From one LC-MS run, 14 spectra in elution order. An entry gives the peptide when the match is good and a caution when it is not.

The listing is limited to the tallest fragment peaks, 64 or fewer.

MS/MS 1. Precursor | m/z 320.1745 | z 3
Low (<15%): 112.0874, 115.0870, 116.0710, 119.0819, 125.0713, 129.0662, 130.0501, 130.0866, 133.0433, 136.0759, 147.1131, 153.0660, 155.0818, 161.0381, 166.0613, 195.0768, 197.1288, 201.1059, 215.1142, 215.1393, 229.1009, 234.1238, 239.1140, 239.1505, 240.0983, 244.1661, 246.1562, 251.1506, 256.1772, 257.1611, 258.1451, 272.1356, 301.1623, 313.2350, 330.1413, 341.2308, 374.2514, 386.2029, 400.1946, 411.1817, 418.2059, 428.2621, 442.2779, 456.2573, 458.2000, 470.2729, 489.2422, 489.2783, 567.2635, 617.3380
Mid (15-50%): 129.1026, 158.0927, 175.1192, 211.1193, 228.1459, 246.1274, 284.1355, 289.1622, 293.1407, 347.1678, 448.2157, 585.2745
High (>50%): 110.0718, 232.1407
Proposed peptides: {"ARIEAENR": 0.99}
Marked peaks: 112.0874 = immonium R-NH3, 158.0927 = y1-NH3, 175.1192 = y1, 211.1193 = b2-NH3, 228.1459 = b2, 272.1356 = y2-NH3, 289.1622 = y2, 313.2350 = a3, 341.2308 = b3, 400.1946 = y3-H2O, 418.2059 = y3, 442.2779 = a4, 470.2729 = b4, 489.2422 = y4

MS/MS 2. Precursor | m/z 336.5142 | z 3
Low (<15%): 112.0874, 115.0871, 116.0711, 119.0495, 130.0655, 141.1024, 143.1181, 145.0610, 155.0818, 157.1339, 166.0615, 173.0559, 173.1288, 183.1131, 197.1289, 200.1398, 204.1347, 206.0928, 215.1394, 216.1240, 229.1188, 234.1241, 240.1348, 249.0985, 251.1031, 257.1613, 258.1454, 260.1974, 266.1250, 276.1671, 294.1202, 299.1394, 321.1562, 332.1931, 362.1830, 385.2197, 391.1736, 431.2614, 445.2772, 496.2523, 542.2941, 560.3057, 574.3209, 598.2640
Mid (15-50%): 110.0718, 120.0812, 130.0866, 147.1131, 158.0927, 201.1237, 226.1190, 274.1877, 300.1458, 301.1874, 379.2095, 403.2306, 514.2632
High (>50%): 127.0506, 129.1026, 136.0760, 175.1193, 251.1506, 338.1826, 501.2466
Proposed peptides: {"LHQPEEVR": 0.98}
Marked peaks: 110.0718 = immonium H, 112.0874 = immonium R-NH3, 158.0927 = y1-NH3, 175.1193 = y1, 251.1506 = b2, 257.1613 = y2-NH3, 274.1877 = y2, 362.1830 = b3-NH3, 379.2095 = b3, 385.2197 = y3-H2O, 403.2306 = y3, 514.2632 = y4-H2O

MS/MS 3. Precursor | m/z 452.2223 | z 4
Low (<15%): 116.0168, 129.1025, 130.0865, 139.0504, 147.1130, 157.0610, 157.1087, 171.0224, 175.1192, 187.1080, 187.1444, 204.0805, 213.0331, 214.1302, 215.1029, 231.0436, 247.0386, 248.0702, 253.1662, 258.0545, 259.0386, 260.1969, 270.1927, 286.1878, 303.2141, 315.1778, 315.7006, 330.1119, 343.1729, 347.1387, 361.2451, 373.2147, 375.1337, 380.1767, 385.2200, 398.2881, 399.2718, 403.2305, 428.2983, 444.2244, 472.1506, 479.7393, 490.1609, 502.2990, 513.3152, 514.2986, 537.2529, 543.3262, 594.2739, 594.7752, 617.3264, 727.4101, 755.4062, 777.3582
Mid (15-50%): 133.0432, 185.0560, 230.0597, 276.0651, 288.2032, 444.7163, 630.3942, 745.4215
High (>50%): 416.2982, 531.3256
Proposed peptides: no peptide assigned

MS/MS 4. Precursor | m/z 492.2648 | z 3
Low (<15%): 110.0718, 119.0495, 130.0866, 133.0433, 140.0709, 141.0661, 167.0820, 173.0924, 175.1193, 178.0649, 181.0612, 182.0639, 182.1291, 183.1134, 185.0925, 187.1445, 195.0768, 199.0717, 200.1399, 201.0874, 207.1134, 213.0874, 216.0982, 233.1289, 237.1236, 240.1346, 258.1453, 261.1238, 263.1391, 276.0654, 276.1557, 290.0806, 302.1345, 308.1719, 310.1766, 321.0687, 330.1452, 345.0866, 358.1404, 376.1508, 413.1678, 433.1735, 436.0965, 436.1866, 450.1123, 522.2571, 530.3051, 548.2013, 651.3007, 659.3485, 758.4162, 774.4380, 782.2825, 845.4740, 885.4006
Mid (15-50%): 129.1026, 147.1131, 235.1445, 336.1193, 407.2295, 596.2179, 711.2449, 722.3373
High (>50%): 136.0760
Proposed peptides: {"SQAETIALEKEQK": 0.90}
Marked peaks: 129.1026 = y1-H2O, 130.0866 = y1-NH3, 147.1131 = y1, 199.0717 = b2-NH3, 216.0982 = b2, 258.1453 = y2-NH3, 530.3051 = y9++, 774.4380 = y6, 845.4740 = y7
Likely co-fragmented peptide: VYAEDPYK, 2+, precursor 492.74. Ions: 263.1391 = b2, 310.1766 = y2, 407.2295 = y3, 522.2571 = y4, 651.3007 = y5, 722.3373 = y6, 885.4006 = y7

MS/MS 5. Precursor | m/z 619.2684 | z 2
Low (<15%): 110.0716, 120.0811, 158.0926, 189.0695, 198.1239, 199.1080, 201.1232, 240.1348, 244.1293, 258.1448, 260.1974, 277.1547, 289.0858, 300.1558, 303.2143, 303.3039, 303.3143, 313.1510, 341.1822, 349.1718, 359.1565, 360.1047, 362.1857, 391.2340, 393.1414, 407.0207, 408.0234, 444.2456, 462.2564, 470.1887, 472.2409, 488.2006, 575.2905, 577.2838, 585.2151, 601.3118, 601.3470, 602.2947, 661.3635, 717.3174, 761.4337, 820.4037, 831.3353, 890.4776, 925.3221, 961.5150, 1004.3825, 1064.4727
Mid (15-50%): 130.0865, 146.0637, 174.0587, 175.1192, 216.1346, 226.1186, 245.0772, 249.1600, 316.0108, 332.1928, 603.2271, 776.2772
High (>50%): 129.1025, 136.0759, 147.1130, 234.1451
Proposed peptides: {"(ac)-MDEDKDIDSK": 0.99}
Marked peaks: 129.1025 = y1-H2O, 130.0865 = y1-NH3, 146.0637 = a1, 147.1130 = y1, 174.0587 = b1, 216.1346 = y2-H2O, 234.1451 = y2, 289.0858 = b2, 349.1718 = y3, 359.1565 = internal DKD, 360.1047 = internal DED, 444.2456 = y4-H2O, 462.2564 = y4, 472.2409 = internal DKDI, 488.2006 = internal DEDK, 577.2838 = y5, 776.2772 = b6, 820.4037 = y7, 1004.3825 = b8, 1064.4727 = y9

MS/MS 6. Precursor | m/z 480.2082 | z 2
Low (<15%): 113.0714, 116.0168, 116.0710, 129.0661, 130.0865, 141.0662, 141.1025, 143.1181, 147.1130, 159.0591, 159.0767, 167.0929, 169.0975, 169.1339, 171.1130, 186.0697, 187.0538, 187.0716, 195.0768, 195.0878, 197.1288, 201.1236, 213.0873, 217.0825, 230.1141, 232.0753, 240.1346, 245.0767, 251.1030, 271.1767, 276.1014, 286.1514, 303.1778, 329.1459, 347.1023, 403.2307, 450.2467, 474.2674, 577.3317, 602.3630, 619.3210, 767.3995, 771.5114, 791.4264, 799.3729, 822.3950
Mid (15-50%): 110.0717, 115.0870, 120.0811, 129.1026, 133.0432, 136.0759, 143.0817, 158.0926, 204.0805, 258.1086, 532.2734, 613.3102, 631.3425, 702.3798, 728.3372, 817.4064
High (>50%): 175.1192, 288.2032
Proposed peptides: {"C(cam)ADYFQR": 0.99}
Marked peaks: 120.0811 = immonium F, 133.0432 = a1, 136.0759 = immonium Y, 158.0926 = y1-NH3, 175.1192 = y1, 204.0805 = a2, 232.0753 = b2, 286.1514 = y2-NH3, 303.1778 = y2, 347.1023 = b3, 450.2467 = y3, 613.3102 = y4, 728.3372 = y5, 799.3729 = y6
Likely co-fragmented peptide: AADAVEDLR, 2+, precursor 480.25. Ions: 143.0817 = b2, 258.1086 = b3, 288.2032 = y2, 329.1459 = b4, 403.2307 = y3, 532.2734 = y4, 631.3425 = y5, 702.3798 = y6, 817.4064 = y7

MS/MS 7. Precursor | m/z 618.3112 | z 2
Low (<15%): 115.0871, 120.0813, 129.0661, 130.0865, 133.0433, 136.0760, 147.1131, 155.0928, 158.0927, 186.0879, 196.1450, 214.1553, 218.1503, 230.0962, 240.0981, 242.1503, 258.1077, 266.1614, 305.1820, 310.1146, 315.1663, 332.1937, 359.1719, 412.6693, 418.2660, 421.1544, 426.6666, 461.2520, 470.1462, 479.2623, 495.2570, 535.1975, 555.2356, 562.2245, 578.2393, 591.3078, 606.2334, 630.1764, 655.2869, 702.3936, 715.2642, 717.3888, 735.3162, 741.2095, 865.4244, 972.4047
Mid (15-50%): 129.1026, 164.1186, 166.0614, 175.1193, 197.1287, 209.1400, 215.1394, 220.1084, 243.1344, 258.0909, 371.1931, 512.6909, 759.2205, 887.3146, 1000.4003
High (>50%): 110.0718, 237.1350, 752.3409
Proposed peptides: {"IEQIPC(cam)YNAK": 0.99}
Marked peaks: 129.1026 = y1-H2O, 130.0865 = y1-NH3, 133.0433 = immonium C(cam), 136.0760 = immonium Y, 147.1131 = y1, 215.1394 = a2, 218.1503 = y2, 243.1344 = b2, 315.1663 = y3-NH3, 332.1937 = y3, 371.1931 = b3, 421.1544 = internal PC(cam)Y, 495.2570 = y4, 535.1975 = internal PC(cam)YN, 606.2334 = internal PC(cam)YNA, 655.2869 = y5, 735.3162 = y6-NH3, 752.3409 = y6, 865.4244 = y7

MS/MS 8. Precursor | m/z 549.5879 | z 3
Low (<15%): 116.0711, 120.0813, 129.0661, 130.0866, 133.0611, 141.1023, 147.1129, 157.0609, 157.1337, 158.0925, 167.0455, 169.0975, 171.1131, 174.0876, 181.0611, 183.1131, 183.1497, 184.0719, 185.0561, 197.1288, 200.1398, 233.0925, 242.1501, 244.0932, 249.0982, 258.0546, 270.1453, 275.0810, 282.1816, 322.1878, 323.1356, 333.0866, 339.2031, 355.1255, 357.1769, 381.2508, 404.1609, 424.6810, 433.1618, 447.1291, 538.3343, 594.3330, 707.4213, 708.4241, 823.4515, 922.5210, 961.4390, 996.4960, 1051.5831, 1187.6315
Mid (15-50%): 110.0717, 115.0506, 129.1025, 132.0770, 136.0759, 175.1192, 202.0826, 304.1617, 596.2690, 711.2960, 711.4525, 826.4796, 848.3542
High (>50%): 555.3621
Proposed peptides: {"SNLQDQLHDYEER": 0.99}
Marked peaks: 110.0717 = immonium H, 136.0759 = immonium Y, 158.0925 = y1-NH3, 174.0876 = a2, 175.1192 = y1, 184.0719 = b2-H2O, 185.0561 = b2-NH3, 202.0826 = b2, 304.1617 = y2, 357.1769 = internal LQD, 424.6810 = y6++, 596.2690 = y4, 711.2960 = y5, 848.3542 = y6, 961.4390 = y7

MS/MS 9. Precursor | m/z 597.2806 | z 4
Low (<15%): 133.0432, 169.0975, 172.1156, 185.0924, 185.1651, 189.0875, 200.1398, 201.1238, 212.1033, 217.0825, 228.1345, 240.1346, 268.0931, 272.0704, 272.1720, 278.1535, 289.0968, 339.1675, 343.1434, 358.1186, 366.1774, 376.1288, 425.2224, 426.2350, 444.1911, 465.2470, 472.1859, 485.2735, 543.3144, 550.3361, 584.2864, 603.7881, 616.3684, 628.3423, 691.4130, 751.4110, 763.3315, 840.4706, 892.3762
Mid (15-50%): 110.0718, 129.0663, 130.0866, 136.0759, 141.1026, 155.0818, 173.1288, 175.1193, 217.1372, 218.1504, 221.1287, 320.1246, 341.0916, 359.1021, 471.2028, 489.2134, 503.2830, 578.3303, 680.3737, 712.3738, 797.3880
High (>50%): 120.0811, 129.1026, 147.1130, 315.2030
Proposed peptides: {"QC(cam)SIINSETFSAC(cam)HAHVEPAK": 0.99}
Marked peaks: 110.0718 = immonium H, 120.0811 = immonium F, 129.1026 = y1-H2O, 130.0866 = y1-NH3, 133.0432 = immonium C(cam), 141.1026 = internal PA-CO, 147.1130 = y1, 169.0975 = internal PA, 189.0875 = internal SE-CO, 200.1398 = y2-H2O, 201.1238 = y2-NH3, 217.0825 = internal SE, 218.1504 = y2, 228.1345 = internal IN, 272.0704 = b2-NH3, 289.0968 = b2, 315.2030 = y3, 358.1186 = b3-H2O, 359.1021 = b3-NH3, 366.1774 = internal HVE, 376.1288 = b3, 426.2350 = y4-H2O, 471.2028 = b4-H2O, 472.1859 = b4-NH3, 489.2134 = b4, 543.3144 = y5, 584.2864 = b5-H2O, 603.7881 = y11++, 680.3737 = y6, 751.4110 = y7

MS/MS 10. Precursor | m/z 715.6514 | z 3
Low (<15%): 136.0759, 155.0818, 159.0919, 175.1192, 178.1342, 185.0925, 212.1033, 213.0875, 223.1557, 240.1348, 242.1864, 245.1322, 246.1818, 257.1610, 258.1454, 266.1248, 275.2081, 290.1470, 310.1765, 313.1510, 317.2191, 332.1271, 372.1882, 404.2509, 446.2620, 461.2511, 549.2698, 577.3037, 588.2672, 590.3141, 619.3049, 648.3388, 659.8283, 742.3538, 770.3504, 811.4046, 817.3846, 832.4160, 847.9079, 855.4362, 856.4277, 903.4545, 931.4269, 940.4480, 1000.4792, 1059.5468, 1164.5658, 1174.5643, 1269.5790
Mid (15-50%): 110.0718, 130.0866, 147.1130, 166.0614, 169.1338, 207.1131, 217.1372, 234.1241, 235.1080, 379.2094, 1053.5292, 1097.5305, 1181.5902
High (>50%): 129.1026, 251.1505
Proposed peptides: {"LMLQDHC(cam)C(cam)GVNGPSDWQK": 0.90}
Marked peaks: 110.0718 = immonium H, 129.1026 = y1-H2O, 130.0866 = y1-NH3, 147.1130 = y1, 159.0919 = immonium W, 217.1372 = a2, 245.1322 = b2, 257.1610 = y2-H2O, 258.1454 = y2-NH3, 461.2511 = y3, 742.3538 = y6-H2O, 817.3846 = y7, 931.4269 = y8

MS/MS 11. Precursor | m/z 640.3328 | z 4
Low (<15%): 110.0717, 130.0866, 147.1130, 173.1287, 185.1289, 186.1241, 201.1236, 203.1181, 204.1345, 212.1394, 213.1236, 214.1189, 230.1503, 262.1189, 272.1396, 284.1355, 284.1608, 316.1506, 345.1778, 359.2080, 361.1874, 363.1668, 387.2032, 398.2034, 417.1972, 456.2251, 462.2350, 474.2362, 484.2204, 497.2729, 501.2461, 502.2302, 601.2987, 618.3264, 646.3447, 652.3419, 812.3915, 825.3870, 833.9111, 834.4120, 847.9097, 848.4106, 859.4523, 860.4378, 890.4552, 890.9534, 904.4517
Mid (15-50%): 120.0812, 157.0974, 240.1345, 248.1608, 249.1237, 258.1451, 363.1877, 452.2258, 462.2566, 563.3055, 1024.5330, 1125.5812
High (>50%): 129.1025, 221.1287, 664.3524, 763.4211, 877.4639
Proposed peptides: {"DRPQNVDISRPSEEALVTVPAHQ": 0.90}
Marked peaks: 110.0717 = immonium H, 284.1355 = y2, 452.2258 = y4, 652.3419 = y6, 812.3915 = b14++, 825.3870 = b7, 847.9097 = b15++, 848.4106 = b15++ 13C, 904.4517 = b16++

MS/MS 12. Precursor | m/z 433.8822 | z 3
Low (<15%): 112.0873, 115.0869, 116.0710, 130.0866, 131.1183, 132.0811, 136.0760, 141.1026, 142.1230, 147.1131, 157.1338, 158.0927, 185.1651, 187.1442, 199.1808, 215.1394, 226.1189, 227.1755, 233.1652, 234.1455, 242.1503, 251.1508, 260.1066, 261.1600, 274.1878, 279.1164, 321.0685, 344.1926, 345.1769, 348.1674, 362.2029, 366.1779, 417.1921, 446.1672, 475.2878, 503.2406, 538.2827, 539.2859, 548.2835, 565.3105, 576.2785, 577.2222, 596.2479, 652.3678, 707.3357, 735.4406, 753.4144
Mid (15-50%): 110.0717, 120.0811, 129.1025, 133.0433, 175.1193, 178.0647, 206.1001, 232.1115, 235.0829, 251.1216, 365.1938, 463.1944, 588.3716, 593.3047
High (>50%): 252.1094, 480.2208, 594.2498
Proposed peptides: {"NHLDILC(cam)C(cam)VR": 0.99}
Marked peaks: 110.0717 = immonium H, 112.0873 = immonium R-NH3, 133.0433 = immonium C(cam), 158.0927 = y1-NH3, 175.1193 = y1, 199.1808 = internal IL-CO, 227.1755 = internal IL, 232.1115 = internal C(cam)V-CO, 235.0829 = b2-NH3, 251.1508 = internal HL, 252.1094 = b2, 260.1066 = internal C(cam)V, 274.1878 = y2, 321.0685 = internal C(cam)C(cam), 348.1674 = b3-NH3, 365.1938 = b3, 366.1779 = internal HLD, 417.1921 = y3-NH3, 463.1944 = b4-NH3, 480.2208 = b4, 565.3105 = a5, 576.2785 = b5-NH3, 577.2222 = y4-NH3, 593.3047 = b5, 594.2498 = y4, 707.3357 = y5

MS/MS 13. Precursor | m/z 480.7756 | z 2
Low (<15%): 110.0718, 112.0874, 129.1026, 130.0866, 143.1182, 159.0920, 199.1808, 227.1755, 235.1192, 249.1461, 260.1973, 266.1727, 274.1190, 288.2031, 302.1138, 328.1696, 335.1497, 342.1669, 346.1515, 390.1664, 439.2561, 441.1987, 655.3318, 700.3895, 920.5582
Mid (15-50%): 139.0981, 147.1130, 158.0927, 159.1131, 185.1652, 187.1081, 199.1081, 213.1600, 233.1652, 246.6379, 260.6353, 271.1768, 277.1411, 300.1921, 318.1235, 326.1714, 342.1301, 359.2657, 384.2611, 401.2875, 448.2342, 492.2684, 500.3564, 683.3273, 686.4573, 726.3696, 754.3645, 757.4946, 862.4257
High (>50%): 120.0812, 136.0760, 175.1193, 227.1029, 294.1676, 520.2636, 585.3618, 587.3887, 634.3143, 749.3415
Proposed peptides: {"LFDPEVLK": 0.99}
Marked peaks: 120.0812 = immonium F, 129.1026 = y1-H2O, 130.0866 = y1-NH3, 147.1130 = y1, 233.1652 = a2, 260.1973 = y2, 359.2657 = y3, 585.3618 = y5, 700.3895 = y6
Likely co-fragmented peptide: RHPEYAVSVLLR, 3+, precursor 480.61. Ions: 175.1193 = y1, 288.2031 = y2, 294.1676 = b2, 401.2875 = y3, 500.3564 = y4, 520.2636 = b4, 587.3887 = y5, 683.3273 = b5, 686.4573 = y6, 754.3645 = b6, 757.4946 = y7, 920.5582 = y8

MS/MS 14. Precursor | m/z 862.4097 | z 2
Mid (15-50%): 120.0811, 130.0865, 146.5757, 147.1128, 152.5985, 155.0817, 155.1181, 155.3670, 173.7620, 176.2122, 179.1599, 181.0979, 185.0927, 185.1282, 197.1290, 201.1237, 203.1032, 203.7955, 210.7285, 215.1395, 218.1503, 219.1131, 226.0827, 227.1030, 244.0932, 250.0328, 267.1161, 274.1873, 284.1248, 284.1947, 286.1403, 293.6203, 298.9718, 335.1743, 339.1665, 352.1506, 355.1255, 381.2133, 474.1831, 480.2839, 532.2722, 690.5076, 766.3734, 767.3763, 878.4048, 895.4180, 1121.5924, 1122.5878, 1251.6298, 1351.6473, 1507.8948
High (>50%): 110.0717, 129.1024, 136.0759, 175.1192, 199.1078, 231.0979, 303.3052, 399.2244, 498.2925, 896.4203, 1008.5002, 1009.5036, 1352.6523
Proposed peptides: {"TENEELLEAYEEVR": 0.99}
Marked peaks: 136.0759 = immonium Y, 175.1192 = y1, 203.1032 = a2, 231.0979 = b2, 274.1873 = y2, 474.1831 = b4, 532.2722 = y4, 766.3734 = y6, 895.4180 = y7, 1008.5002 = y8, 1009.5036 = y8 13C, 1121.5924 = y9, 1122.5878 = y9 13C

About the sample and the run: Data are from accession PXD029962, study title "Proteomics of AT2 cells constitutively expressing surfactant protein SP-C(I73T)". The sample material stems from Mus musculus. AT2 cells isolated, proteins extracted by MPLEx, reduced, alkylated, trypsin digested, C18 desalted; nanoLC (70 cm C18) on Q Exactive HF-X, data-dependent HCD, label-free. The enzyme used for digestion was trypsin. Ion dissociation was performed by HCD.